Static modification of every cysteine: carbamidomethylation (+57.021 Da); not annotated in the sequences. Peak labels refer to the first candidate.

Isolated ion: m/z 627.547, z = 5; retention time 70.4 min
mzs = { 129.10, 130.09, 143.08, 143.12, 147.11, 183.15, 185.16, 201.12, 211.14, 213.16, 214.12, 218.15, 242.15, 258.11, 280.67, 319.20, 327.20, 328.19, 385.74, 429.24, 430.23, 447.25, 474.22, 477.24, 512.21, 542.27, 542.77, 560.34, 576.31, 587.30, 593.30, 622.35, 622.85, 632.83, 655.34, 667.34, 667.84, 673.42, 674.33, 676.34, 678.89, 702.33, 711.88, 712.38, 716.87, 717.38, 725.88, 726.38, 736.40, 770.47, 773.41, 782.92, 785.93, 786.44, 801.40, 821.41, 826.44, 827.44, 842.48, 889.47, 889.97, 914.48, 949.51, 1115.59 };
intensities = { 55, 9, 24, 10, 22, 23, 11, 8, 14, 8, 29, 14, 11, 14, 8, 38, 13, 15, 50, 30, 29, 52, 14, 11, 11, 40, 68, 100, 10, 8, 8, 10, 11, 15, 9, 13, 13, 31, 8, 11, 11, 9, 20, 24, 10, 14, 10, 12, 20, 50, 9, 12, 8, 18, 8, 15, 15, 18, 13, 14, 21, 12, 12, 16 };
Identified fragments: y1 at 147.11 | y2 at 218.15 | y3 at 319.20 | y4 at 447.25 | y5 at 560.34 | y5^2 at 280.67 | y6 at 673.42 | y7 at 770.47 | y7^2 at 385.74 | y10 at 1115.59 | y11^2 at 622.35 | y12^2 at 678.89 | y13^2 at 736.40 | y14^2 at 785.93 | y15^2 at 842.48 | b1 at 143.08 | b2 at 214.12 | b3 at 327.20 | b5 at 593.30 | b7 at 821.41 | b8 at 949.51 | b11^2 at 632.83 | b12^2 at 676.34 | b13^2 at 725.88 | b16^2 at 889.47 | y1-18 at 129.10 | y1-17 at 130.09 | y2-17 at 201.12 | y4-18 at 429.24 | y4-17 at 430.23 | b12-18^2 at 667.34 | b13-18^2 at 716.87 | PL-28 internal at 183.15 | VL-28 internal at 185.16 | PL internal at 211.14 | VL internal at 213.16 | IQ internal at 242.15 | LVD internal at 328.19 | KDTE internal at 474.22 | y11^2 13C at 622.85 | b12-18^2 13C at 667.84 | b13-18^2 13C at 717.38 | b13^2 13C at 726.38 | b16^2 13C at 889.97
ID: [Carbamyl]-VAIEHLDKISDSVLVDIKDTEPLIQTAK (confidence 0.99)
Modified residues: carbamylation on the N-terminus | Intensity explained: 73% | Residues whose order the peaks leave open: E4-H5, L6-D7, I9-D11, D19-E21

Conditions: Origin (species): Homo sapiens. The sample: clinical group: histologically normal; time: fetal; material: testis; extract: basic reversed-phase peptide fractionation; method: basic reversed-phase fractionation, LTQ Orbitrap Elite; fraction: 27. Cleavage enzyme: trypsin. Fragmentation was carried out by HCD.